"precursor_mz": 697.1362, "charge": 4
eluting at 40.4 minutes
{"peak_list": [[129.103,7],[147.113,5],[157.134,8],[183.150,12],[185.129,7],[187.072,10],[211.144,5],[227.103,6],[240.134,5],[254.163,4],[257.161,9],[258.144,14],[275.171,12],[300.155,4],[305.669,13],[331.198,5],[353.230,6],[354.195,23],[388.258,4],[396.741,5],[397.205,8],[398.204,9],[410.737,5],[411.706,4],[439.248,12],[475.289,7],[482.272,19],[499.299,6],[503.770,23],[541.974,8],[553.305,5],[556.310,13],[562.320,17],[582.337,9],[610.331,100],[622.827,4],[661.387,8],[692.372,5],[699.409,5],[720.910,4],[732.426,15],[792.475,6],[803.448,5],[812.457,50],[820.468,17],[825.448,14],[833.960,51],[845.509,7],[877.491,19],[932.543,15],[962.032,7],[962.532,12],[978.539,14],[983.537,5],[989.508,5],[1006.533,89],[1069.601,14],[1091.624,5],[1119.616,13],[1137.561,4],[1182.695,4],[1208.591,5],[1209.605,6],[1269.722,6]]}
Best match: RPVEQPLGEIPEK[+43.0058]SLHSIAVSSIQK [probable, 90%]
Molecular formula: C122H205N35O39
Cleavages seen: 22 of 24
Neutral mass: 2784.516 Da
Order taken from the database: R1-P2, P11-E12
Fragment assignments: y1-H2O = 129.103, y1 = 147.113, internal-IA-CO = 157.134, internal-PL-CO = 183.150, internal-IA = 185.129, internal-GE = 187.072, internal-PL = 211.144, internal-PE = 227.103, b2 = 254.163, y2-H2O = 257.161, y2-NH3 = 258.144, y2 = 275.171, internal-LGE = 300.155, b5++ = 305.669, y6++ = 331.198, b3 = 353.230, b6++ = 354.195, y3 = 388.258, internal-PLGE = 397.205, internal-PEK[+43.0058] = 398.204, b7++ = 410.737, b8++ = 439.248, y4 = 475.289, b4 = 482.272, b9++ = 503.770, y15+++ = 556.310, y5 = 562.320, a5 = 582.337, b5 = 610.331, y6 = 661.387, y13++ = 720.910, y7 = 732.426, a7 = 792.475, b7-NH3 = 803.448, b7 = 820.468, y15-NH3++ = 825.448, y15++ = 833.960, y8 = 845.509, b8 = 877.491, y9 = 932.543, a9 = 978.539, y18++ = 983.537, b9-NH3 = 989.508, b9 = 1006.533, y10 = 1069.601, a10 = 1091.624, b10 = 1119.616, y11 = 1182.695, y12 = 1269.722

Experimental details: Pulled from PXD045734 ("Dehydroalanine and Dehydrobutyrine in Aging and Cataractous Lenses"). Organism: Homo sapiens. Conditions of this sample: material: lens fiber cells; extract: urea-insoluble fraction. Protease used: trypsin. Fragmentation: HCD; instrument: Q Exactive.